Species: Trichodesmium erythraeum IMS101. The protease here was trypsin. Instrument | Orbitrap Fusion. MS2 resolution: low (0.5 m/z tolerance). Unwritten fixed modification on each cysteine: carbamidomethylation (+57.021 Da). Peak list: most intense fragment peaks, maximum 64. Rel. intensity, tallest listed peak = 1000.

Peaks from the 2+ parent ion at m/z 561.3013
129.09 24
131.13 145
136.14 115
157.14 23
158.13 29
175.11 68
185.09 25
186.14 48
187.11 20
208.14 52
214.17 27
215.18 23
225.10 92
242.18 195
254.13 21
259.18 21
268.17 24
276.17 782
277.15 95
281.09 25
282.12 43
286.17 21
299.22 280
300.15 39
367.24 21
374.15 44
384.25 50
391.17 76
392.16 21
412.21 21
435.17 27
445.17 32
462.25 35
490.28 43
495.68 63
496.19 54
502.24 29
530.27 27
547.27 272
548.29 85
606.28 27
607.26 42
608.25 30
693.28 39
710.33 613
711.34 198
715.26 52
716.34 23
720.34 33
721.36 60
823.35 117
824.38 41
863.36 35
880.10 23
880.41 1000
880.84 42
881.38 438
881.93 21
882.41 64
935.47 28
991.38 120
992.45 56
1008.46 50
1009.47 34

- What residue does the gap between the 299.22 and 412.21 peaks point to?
  Gap: 112.99 | Match: leucine or isoleucine (L/I) | Residue mass: 113.08

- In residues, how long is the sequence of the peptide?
  The peptide is 10 residues long.

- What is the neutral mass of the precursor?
  It is 1120.588 Da, since (m/z − 1.00728) × 2 gives that value.

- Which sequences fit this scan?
  * IQGIYGVDTR, 99%

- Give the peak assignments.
  - 175.11: y1+
- 276.17: y2+
- 391.17: y3+
- 490.28: y4+
- 547.27: y5+
- 710.33: y6+
- 823.35: y7+
- 880.41: y8+
- 1008.46: y9+
- 242.18: b2+
- 299.22: b3+
- 412.21: b4+
- 157.14: y1-H2O+
- 158.13: y1-NH3+
- 259.18: y2-NH3+
- 374.15: y3-NH3+
- 530.27: y5-NH3+
- 693.28: y6-NH3+
- 991.38: y9-NH3+
- 225.10: b2-NH3+
- 281.09: b3-H2O+
- 282.12: b3-NH3+
- 214.17: a2+
- 384.25: a4+
- 136.14: imm(Y)
- 392.16: y3+ 13C
- 548.29: y5+ 13C
- 711.34: y6+ 13C
- 824.38: y7+ 13C
- 992.45: y9-NH3+ 13C
- 1009.47: y9+ 13C

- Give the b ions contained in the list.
  b2, b3 and b4.

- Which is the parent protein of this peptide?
  Carbamoyl phosphate synthase small chain (carA, Q112P0), residues 110 to 119.